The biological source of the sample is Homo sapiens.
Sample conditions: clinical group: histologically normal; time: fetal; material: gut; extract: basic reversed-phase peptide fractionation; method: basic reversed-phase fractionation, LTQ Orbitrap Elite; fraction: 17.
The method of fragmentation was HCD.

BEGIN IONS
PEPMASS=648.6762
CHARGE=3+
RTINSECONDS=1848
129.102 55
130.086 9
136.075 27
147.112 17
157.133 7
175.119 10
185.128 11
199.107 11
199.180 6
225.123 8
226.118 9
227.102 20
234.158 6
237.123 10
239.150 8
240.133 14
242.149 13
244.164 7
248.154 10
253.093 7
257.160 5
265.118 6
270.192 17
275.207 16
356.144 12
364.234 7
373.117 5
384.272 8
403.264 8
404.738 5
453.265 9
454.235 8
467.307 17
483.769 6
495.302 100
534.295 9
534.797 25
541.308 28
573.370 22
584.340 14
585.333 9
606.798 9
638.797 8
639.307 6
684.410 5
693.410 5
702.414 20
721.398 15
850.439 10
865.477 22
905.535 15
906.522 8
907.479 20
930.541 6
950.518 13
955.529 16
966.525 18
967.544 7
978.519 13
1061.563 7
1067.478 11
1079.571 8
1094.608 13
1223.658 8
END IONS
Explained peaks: y1-H2O = 129.10 | y1-NH3 = 130.09 | Y immonium = 136.08 | y1 = 147.11 | b3-H2O++ = 175.12 | internal PE-CO = 199.11 | internal PQ = 226.12 | internal PE = 227.10 | internal TY-CO = 237.12 | b4-H2O++ = 239.15 | internal IQ = 242.15 | b4++ = 248.15 | internal QK = 257.16 | internal TY = 265.12 | b2 = 270.19 | y2 = 275.21 | internal PEE = 356.14 | y3 = 403.26 | b8++ = 454.24 | a4 = 467.31 | y8++ = 483.77 | b4 = 495.30 | y5 = 573.37 | y6 = 702.41 | b6 = 721.40 | b7 = 850.44 | y7 = 865.48 | y8 = 966.53
Call: RIPQPEEGATYEGIQKK (about even); or RLPQPEEGATYEGIQKK (about even)
Leucine and isoleucine cannot be told apart here.
Neutral mass: 1943.007 Da